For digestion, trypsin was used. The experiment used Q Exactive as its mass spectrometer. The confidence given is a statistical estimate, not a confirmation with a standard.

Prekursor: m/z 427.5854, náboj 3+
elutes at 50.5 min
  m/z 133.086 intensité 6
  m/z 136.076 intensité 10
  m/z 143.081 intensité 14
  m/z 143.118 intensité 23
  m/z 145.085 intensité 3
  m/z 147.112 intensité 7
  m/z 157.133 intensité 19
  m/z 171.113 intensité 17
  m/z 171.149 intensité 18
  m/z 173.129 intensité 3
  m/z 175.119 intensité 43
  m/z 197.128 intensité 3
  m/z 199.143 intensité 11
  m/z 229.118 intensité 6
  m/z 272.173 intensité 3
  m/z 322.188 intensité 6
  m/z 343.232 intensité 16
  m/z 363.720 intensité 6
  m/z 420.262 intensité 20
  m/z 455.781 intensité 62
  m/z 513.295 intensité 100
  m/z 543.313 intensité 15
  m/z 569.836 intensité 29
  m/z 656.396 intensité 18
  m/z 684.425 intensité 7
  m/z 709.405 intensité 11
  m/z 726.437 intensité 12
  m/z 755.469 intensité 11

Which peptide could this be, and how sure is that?
AALDALGAIGRPR
How sure: very strong

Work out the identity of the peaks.
143.081 = b2, 143.118 = internal LG-28, 171.113 = internal LG, 175.119 = y1, 229.118 = internal LD, 272.173 = y2, 363.720 = y7(2+), 420.262 = y8(2+), 455.781 = y9(2+), 513.295 = y10(2+), 569.836 = y11(2+), 709.405 = y7-17, 726.437 = y7

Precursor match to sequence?
Against the calculated m/z of 427.5860, the error is -1.3 ppm.

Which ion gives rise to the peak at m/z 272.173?
Ion: y2. m/z: 272.173. Corresponds to the last 2 residues (PR), charge 1+.